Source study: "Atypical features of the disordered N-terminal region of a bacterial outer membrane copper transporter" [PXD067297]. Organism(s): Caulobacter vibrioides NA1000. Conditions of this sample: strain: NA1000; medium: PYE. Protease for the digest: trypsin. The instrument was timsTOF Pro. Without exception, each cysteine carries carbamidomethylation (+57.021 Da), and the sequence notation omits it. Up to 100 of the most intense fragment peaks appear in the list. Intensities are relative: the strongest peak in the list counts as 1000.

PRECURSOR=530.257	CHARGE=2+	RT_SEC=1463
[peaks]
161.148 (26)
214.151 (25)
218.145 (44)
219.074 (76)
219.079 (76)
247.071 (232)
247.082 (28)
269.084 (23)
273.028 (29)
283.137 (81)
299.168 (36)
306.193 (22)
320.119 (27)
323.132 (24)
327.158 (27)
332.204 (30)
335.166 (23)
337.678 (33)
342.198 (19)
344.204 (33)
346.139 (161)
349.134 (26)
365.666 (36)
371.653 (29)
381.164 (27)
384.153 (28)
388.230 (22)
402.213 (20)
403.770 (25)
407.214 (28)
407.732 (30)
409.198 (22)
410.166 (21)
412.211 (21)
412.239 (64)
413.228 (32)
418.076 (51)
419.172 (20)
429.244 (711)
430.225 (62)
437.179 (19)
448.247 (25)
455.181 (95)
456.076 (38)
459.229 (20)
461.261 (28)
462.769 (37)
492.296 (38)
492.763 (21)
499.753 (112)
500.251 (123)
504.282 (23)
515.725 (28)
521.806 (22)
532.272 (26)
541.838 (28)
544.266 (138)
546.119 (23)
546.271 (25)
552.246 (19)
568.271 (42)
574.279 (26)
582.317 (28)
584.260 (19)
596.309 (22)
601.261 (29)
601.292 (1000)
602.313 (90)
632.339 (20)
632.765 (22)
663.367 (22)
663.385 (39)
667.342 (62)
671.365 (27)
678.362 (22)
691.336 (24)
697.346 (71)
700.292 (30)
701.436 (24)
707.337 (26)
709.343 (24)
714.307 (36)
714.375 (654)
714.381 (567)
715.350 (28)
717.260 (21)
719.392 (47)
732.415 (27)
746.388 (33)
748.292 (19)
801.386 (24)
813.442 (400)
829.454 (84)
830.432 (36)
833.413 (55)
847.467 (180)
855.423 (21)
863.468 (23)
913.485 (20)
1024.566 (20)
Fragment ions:
y_4+: 429.244
y_5+: 544.266
y_6+: 601.292
y_7+: 714.381
y_8+: 813.442
b_2+: 247.071
b_3+: 346.139
b_4+: 459.229
y_4-NH3+: 412.211
y_6-NH3+: 584.260
y_7-NH3+: 697.346
a_2+: 219.079
internal PNA: 283.137
Assignment: DMVLGDPNAK (high, 99%)
Formula: C44H74N12O16S
Calculated mass: 1058.5066 Da
Bond coverage: 5 of 9
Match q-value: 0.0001
Protein match: Thiol:disulfide interchange protein dsbA (CCNA_00379, A0A0H3C562)
Protein positions: 32-41
Protein's organism: Caulobacter vibrioides
Order not shown by the fragments: D1-M2, P7-K10